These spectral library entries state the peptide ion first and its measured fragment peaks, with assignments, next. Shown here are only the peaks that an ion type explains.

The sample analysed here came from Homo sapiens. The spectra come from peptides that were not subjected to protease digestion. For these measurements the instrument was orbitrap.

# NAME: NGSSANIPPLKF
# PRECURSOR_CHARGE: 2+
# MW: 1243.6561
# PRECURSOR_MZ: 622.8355
Mass,rel. int. %,Ion
601.372,100,y5
120.081,64,imm(F)
436.293,29,int(PPLK)
294.182,16,y2
504.319,14,y4
172.072,14,b2
308.198,12,int(IPP)
339.240,10,int(PLK)
259.104,9,b3
166.086,6,y1
277.155,5,y2-17
273.120,5,int(SAN)
242.078,4,b3-17
400.148,4,b5-17
How sure: 99%

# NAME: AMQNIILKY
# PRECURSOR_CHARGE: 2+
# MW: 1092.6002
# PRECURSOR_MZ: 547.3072
Mass,rel. int. %,Ion
136.076,100,imm(Y)
175.090,37,a2
310.176,31,y2
182.081,27,y1
356.193,16,int(QNI)
341.218,13,int(NII)
423.260,13,y3
445.186,7,b4
293.150,6,y2-17
536.344,6,y4
469.278,5,int(QNII)
331.143,5,b3
558.271,4,b5
374.148,4,int(MQN)
How sure: 99%

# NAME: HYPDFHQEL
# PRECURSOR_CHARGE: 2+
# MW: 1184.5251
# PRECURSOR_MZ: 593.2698
Mass,rel. int. %,Ion
110.071,100,imm(H)
273.135,67,a2
301.130,42,b2
660.278,16,b5
497.214,12,int(PDFH)
266.125,10,int(HQ)
625.271,9,int(PDFHQ)
136.076,8,imm(Y)
285.135,8,int(FH)
132.102,7,y1
360.155,7,int(PDF)
632.283,7,a5
413.192,7,int(FHQ)
213.087,6,int(PD)
371.192,6,y3-18
526.261,6,y4
257.140,6,int(FH-28)
754.317,5,int(PDFHQE)
243.134,5,y2-18
120.081,5,imm(F)
885.411,4,y7
797.339,3,b6
673.330,3,y5
542.237,3,int(FHQE)
513.209,2,b4
258.109,2,int(QE)
395.167,2,int(HQE)
240.098,2,int(QE-18)
769.343,2,a6
How sure: 99%